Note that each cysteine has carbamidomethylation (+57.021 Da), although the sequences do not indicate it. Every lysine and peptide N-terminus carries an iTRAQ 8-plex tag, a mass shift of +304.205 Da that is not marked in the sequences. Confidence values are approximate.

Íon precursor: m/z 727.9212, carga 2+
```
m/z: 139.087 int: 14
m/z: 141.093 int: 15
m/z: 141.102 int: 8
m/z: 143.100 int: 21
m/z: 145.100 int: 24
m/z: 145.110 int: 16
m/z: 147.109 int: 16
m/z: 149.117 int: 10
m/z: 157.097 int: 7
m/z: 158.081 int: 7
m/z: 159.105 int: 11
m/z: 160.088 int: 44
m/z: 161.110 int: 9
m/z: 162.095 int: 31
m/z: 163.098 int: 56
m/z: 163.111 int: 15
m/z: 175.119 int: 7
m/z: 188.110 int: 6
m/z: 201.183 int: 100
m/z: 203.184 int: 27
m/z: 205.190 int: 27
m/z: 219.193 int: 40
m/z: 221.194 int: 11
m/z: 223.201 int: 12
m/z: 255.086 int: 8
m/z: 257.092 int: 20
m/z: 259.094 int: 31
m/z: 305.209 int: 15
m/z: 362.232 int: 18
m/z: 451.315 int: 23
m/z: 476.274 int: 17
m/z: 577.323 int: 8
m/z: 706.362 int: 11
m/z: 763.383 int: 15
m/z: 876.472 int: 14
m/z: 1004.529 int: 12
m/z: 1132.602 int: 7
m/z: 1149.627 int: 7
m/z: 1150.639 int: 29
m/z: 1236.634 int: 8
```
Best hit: GNTEGLQK
Probability: 99%
Modifications: only the fixed ones; Formula: C48[13C]14H107N17[15N]2O20; Precursor mass error: -4.9 ppm; Source protein: Apolipoprotein A-IV (APOA4, P06727); Protein positions: 280-287; Protein's organism: Homo sapiens; Residues whose order the peaks leave open: none
Matched peaks: cleaved tag = 305.21, b1 = 362.23, y1 = 451.32, b2 = 476.27, b3 = 577.32, b4 = 706.36, b5 = 763.38, b6 = 876.47, b7 = 1004.53

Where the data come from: The specimen is from Homo sapiens. Experimental condition: material: uterosacral ligament connective tissue. Digestion: trypsin. What were the spectra measured on? Q Exactive.